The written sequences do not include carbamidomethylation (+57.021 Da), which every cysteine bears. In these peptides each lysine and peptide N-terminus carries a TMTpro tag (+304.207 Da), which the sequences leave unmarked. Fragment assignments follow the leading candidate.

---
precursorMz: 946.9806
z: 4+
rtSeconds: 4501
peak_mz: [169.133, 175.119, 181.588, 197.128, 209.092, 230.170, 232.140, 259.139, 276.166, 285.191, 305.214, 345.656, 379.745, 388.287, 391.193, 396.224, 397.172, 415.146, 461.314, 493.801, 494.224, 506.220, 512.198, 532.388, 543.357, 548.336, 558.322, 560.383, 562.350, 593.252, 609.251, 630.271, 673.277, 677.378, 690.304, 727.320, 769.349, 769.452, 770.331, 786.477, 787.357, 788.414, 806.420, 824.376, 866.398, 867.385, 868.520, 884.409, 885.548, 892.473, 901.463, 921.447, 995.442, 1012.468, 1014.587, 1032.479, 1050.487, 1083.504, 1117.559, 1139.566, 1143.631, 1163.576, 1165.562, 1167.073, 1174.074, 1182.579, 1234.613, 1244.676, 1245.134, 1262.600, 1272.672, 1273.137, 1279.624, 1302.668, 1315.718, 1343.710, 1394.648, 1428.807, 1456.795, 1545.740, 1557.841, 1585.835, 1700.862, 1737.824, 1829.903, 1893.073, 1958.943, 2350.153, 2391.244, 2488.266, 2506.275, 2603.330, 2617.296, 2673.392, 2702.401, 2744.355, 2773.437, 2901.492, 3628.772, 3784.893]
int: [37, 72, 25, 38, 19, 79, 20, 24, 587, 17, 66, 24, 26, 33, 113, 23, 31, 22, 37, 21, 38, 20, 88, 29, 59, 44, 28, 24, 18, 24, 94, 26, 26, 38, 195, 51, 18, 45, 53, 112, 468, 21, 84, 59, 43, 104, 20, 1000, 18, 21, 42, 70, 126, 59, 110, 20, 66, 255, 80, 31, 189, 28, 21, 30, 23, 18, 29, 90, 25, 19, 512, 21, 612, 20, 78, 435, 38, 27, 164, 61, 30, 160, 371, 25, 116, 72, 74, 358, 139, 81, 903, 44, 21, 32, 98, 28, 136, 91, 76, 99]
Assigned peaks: y1 = 175.119, y2 = 276.166, y3 = 391.193, y4 = 506.220, y5 = 593.252, y6 = 690.304, y6 2+ = 345.656, y7 = 787.357, y8 = 884.409, y9 = 1012.468, y10 = 1083.504, y11 = 1182.579, y12 = 1279.624, y13 = 1394.648, b1 = 461.314, b2 = 560.383, b4 = 786.477, b5 = 885.548, b6 = 1014.587, b7 = 1143.631, b8 = 1272.672, b9 = 1343.710, b10 = 1456.795, b11 = 1585.835, b12 = 1700.862, b13 = 1829.903, b14 = 1958.943, b15 = 2391.244, b16 = 2506.275, b17 = 2603.330, b18 = 2702.401, b18 3+ = 901.463, b19 = 2773.437, b20 = 2901.492, y2-NH3 = 259.139, y6-NH3 = 673.277, y7-H2O = 769.349, y7-NH3 = 770.331, y8-H2O = 866.398, y8-NH3 = 867.385, y9-NH3 = 995.442, y12-NH3 = 1262.600, b2-NH3 = 543.357, b4-NH3 = 769.452, b5-NH3 = 868.520, b16-H2O = 2488.266, b16-NH3 2+ = 1245.134, a2 = 532.388, a8 = 1244.676, a9 = 1315.718, a10 = 1428.807, a11 = 1557.841, parent = 3784.893, int VP-CO = 169.133, int VP = 197.128, int PVAQ = 396.224, int PPSD = 397.172, int PSDD = 415.146, int PPPSD = 494.224, int PPSDD = 512.198, int KD = 548.336, int EK = 562.350, int PPPSDD = 609.251, int EKD = 677.378, int DEEK = 806.420, tag ion = 305.214
Peptide: RVPEVEEEALEDEEKDPVAQPPPSDDTR
Posterior probability: 99%
Molecular formula: C149[13C]14H260N38[15N]4O60
Theoretical neutral mass: 3783.8936 Da
Mass error: -0.1 ppm
Cleavages seen: 26 of 27
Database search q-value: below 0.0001
Species: Mus musculus
Order not shown by the fragments: P3-E4

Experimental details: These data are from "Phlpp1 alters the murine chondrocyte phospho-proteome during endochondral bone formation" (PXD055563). The sample analysed here came from Mus musculus. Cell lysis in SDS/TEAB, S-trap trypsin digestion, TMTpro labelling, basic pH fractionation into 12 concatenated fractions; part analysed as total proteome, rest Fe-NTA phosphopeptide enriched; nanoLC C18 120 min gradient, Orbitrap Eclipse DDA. Conditions of this sample: material: chondrocytes; extract: total protein (unenriched); fraction: 05. The protein sample was treated with trypsin for digestion.